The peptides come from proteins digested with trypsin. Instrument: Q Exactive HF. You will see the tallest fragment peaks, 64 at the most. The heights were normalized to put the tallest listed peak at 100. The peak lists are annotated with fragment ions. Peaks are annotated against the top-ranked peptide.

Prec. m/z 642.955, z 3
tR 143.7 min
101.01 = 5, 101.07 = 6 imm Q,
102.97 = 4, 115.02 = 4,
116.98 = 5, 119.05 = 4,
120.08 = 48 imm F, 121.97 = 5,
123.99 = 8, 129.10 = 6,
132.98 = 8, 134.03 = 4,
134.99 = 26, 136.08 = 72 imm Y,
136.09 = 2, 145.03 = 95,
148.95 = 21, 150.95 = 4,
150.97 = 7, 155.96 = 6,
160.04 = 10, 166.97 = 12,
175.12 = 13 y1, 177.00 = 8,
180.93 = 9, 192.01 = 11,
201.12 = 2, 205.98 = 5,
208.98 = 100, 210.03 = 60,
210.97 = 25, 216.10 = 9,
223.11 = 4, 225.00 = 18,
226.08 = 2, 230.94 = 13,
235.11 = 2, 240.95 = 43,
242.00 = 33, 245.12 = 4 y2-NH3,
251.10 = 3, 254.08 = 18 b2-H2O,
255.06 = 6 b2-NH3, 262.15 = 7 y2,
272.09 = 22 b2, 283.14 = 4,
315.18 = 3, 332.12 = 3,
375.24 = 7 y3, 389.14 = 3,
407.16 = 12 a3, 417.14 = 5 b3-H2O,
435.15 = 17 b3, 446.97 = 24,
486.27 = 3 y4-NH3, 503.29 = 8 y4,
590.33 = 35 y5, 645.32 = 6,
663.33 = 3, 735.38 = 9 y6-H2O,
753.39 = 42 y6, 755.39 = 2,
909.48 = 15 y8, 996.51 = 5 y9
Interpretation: [+42.0106]-NDYFSDFSGVYSQISR [80%]; anything else [20%]
Observed mass: 1925.843 Da